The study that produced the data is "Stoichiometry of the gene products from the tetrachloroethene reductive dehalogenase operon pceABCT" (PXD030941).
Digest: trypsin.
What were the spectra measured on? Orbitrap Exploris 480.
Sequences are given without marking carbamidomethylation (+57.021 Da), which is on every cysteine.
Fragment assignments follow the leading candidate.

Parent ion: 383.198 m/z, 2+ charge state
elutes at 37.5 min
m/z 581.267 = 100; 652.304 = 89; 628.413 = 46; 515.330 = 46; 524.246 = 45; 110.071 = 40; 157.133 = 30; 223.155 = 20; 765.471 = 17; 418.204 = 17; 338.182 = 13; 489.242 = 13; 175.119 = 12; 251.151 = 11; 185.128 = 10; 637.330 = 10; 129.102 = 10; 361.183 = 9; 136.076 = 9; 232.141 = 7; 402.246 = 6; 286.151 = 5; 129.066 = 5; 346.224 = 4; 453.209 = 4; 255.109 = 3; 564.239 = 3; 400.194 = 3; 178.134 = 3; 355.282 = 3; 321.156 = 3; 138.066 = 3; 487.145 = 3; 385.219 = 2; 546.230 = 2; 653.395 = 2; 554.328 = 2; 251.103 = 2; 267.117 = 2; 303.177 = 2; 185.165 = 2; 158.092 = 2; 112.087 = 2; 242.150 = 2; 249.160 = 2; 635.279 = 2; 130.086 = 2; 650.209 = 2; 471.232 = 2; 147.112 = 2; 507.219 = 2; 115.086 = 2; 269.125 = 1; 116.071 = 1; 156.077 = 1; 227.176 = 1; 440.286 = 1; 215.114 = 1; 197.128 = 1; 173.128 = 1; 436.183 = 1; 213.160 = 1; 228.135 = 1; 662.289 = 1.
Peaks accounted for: 175.119 = y1 +R; 232.141 = y2 +G; 361.183 = y3 +E; 524.246 = y4 +Y; 637.330 = y5 +I; 129.066 = b2 +GA; 242.150 = b3 +I; 158.092 = y1-NH3; 215.114 = y2-NH3; 507.219 = y4-NH3; 112.087 = immonium R-NH3; 136.076 = immonium Y
Best match: GAIYEGR
Match probability: 0.95
Close rivals: nothing close
PTMs: none
Chemical formula: C33H52N10O11
Cleavages seen: 5 of 6
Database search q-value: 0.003
Measured neutral mass: 764.381 Da
Order not fixed by the main ion series: G1-A2